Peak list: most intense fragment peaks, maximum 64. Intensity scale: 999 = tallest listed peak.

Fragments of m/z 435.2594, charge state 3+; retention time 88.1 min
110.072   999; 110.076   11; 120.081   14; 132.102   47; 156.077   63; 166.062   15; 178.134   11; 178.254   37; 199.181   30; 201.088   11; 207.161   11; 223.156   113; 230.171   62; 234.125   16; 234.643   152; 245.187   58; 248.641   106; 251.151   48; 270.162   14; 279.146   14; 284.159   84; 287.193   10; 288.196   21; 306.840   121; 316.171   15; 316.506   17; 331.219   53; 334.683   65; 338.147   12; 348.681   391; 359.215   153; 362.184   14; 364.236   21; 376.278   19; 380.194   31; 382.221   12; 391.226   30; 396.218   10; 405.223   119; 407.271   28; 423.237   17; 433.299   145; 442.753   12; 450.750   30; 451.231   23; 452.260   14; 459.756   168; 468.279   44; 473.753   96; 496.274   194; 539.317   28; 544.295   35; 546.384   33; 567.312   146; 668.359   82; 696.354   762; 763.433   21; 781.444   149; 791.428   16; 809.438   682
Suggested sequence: [TMT6plex]-EHAELHLLL (confidence 99%)
Precursor error: +5.0 ppm; Bond coverage: 8 of 8; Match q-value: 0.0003; Species: Desulfitobacterium hafniense; Measured neutral mass: 1302.756 Da; Specificity: one end was not made by the enzyme; Order taken from the database: none
Fragment ions: 110.072 Imm-H | 132.102 y_1 | 201.088 int(AE) | 223.156 int(LH-CO) | 230.171 cleaved tag | 245.187 y_2 | 248.641 b_2^2+ | 251.151 int(LH) | 284.159 b_3^2+ | 331.219 a_1 | 338.147 int(HAE) | 348.681 b_4^2+ | 359.215 b_1 | 362.184 int(ELH-H2O) | 364.236 int(LHL) | 380.194 int(ELH) | 396.218 b_5-H2O^2+ | 405.223 b_5^2+ | 451.231 int(HAEL) | 468.279 a_2 | 473.753 b_6^2+ | 496.274 b_2 | 539.317 a_3 | 567.312 b_3 | 668.359 a_4 | 696.354 b_4 | 781.444 a_5 | 791.428 b_5-H2O | 809.438 b_5

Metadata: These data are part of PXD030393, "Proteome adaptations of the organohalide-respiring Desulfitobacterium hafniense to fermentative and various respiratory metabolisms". Taxon: Desulfitobacterium hafniense DCB-2. The protease here was trypsin. Recorded with HCD fragmentation (instrument: Orbitrap Fusion Lumos).